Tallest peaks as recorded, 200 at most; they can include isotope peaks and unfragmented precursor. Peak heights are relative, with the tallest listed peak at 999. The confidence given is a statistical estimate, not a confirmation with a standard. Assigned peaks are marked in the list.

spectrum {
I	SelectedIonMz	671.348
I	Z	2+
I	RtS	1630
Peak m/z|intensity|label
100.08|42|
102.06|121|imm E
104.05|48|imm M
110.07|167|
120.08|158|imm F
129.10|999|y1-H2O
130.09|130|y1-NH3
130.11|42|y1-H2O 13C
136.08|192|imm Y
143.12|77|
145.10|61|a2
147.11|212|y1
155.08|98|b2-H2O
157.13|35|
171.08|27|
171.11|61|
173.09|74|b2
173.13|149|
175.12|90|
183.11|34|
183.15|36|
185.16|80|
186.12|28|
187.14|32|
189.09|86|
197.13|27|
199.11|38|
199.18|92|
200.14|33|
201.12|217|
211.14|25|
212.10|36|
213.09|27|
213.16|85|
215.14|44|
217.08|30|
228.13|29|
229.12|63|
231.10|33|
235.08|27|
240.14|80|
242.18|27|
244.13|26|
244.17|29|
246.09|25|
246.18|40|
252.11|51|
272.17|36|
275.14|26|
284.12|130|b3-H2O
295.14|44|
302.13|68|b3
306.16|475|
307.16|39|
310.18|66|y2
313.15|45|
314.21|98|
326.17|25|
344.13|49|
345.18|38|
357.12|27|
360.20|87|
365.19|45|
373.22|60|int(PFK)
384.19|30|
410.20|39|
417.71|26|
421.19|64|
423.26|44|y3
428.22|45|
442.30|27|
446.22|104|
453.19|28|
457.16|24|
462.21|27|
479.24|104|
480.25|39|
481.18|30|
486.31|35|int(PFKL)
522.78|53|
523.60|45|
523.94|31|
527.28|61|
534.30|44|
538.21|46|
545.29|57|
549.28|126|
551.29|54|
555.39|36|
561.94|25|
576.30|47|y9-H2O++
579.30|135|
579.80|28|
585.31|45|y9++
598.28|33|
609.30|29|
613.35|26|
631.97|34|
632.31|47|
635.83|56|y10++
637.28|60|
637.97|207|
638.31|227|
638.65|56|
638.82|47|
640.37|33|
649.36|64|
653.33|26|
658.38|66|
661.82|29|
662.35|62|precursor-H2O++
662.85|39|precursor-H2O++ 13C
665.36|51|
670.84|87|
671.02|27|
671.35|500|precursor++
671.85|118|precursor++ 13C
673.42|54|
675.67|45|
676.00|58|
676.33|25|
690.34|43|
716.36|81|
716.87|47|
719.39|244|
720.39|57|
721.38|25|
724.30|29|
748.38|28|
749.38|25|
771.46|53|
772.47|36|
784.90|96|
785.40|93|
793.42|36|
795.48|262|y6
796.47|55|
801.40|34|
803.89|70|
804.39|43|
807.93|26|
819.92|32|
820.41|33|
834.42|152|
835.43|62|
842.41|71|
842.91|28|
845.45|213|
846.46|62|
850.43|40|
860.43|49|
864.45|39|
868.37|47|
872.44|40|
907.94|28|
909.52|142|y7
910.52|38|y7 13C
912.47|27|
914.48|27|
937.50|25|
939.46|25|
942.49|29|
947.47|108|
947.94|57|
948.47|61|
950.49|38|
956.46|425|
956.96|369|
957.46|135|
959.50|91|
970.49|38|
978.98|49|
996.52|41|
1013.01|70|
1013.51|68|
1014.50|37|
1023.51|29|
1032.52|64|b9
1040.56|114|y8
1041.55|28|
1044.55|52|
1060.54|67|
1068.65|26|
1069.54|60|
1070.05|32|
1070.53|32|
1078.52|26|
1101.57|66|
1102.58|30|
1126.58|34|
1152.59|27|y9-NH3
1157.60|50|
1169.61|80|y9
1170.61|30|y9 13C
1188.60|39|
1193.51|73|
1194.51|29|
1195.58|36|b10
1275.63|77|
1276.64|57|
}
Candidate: ATEMNPFKLYK
Reliability: 99%
Elemental formula: C62H96N14O17S | Monoisotopic mass: 1340.6799 Da | Matched intensity: 29% | Protein: Large ribosomal subunit protein uL10 (rpl10, Q6M0L1) | Species: Methanococcus maripaludis | Neutral mass: 1340.681 Da | Peptide ends: one end was not made by the enzyme

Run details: Species in the dataset: Nitratidesulfovibrio vulgaris str. Hildenborough and Methanococcus maripaludis S2. Sample conditions: treatment: monoculture; material: whole cells; medium: CCMA medium, anaerobic, 37 °C; time: stationary phase. The proteins had been digested by trypsin. Measured on Orbitrap Exploris 480 (HCD).